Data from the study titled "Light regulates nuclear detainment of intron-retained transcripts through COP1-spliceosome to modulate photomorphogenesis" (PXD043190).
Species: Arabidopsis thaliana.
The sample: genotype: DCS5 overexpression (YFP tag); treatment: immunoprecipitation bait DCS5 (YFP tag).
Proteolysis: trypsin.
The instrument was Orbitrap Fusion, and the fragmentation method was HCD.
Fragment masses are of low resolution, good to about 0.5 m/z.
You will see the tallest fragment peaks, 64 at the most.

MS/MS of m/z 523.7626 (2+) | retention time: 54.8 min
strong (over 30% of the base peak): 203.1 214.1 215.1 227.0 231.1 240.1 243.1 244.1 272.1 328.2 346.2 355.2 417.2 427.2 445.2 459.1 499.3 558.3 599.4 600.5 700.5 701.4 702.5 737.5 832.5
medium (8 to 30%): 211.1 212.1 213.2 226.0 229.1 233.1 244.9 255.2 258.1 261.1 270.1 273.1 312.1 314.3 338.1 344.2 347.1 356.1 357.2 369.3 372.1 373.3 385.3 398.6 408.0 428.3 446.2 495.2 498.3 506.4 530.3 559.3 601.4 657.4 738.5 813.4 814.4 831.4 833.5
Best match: MVDVLVEQN [0.98]
Mods: none | Backbone bonds with an ion: 6 of 8 | Cleavage: one end was not made by the enzyme
Annotation: 261.1 -> y2+, 701.4 -> y6+, 231.1 -> b2+, 346.2 -> b3+, 445.2 -> b4+, 558.3 -> b5+, 657.4 -> b6+, 213.2 -> b2-H2O+, 427.2 -> b4-H2O+, 203.1 -> a2+, 530.3 -> a5+, 428.3 -> b4-H2O+ 13C, 446.2 -> b4+ 13C, 559.3 -> b5+ 13C, 702.5 -> y6+ 13C